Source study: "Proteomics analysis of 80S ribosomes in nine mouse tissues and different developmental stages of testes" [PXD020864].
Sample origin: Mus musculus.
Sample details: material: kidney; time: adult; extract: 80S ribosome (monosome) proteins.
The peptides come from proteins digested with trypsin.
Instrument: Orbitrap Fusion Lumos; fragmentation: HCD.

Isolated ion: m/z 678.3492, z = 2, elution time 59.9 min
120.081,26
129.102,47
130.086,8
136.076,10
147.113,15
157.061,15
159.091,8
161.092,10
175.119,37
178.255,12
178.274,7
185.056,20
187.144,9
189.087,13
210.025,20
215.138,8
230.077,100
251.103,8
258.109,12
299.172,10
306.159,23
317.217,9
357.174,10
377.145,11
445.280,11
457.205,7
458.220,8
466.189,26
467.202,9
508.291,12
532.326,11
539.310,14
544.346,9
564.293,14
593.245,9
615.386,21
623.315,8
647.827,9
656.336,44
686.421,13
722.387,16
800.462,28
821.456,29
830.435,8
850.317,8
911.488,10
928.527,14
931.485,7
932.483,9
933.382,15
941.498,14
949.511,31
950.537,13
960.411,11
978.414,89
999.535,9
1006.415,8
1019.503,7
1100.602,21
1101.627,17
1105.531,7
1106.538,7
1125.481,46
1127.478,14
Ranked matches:
1. DYKQVVDVFSR | 0.99
Molecular formula: C61H94N16O19; Matched intensity: 18%; Cleavages seen: 7 of 10; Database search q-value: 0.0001; Protein match: N-acetyltransferase 8 (Nat8, Q9JIY7); Protein's organism: Mus musculus; Measured neutral mass: 1354.684 Da
Labelled peaks: F immonium (120.081), Y immonium (136.076), y1 (175.119), a2 (251.103), y4 (508.291), y9++ (539.310), y5 (623.315), y6 (722.387), y7 (821.456), y8-NH3 (932.483), y8 (949.511)